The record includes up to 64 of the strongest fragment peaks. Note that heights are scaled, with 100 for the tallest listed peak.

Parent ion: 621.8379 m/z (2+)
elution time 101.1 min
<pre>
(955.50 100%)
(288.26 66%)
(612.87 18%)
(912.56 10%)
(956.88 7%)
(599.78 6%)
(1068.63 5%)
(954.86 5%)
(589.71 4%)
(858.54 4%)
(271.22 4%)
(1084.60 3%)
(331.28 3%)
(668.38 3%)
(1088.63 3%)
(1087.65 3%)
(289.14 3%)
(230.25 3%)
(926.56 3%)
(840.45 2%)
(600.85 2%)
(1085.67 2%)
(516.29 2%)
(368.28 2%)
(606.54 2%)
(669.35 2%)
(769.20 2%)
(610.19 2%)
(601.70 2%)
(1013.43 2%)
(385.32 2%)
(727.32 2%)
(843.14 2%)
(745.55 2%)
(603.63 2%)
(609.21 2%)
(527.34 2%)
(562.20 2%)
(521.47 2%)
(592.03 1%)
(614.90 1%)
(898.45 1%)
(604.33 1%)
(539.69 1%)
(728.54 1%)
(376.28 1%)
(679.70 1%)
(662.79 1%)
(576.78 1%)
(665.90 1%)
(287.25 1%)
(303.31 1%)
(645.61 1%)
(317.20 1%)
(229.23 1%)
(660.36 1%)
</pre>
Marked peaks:
y2: 288.26
y8: 926.56
b4: 668.38
b6: 840.45
b7: 955.50
b8: 1068.63
y2-17: 271.22
precursor-18^2+: 612.87
Candidate: [TMT6plex]-SFGFTADLR
Chance of being right: 99%
Mods: a TMT 6/10/11-plex tag on the N-terminus | Calculated mass: 1241.6607 Da | Explained intensity: 65% | Backbone bonds with an ion: 5 of 8 | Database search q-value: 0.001 | Observed mass: 1241.661 Da | Peptide ends: one end was not made by the enzyme | Residues the ladder does not order: F2-F4, T5-A6

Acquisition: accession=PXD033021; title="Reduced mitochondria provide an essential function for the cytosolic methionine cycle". The sample analysed here came from Paratrimastix pyriformis. The sample: material: cells; tmt channels: differential centrifugation subcellular fractions (LOPIT). The protease used was trypsin. Instrument: Orbitrap Fusion; fragmentation: CID. Fragment m/z values are accurate only to about 0.5.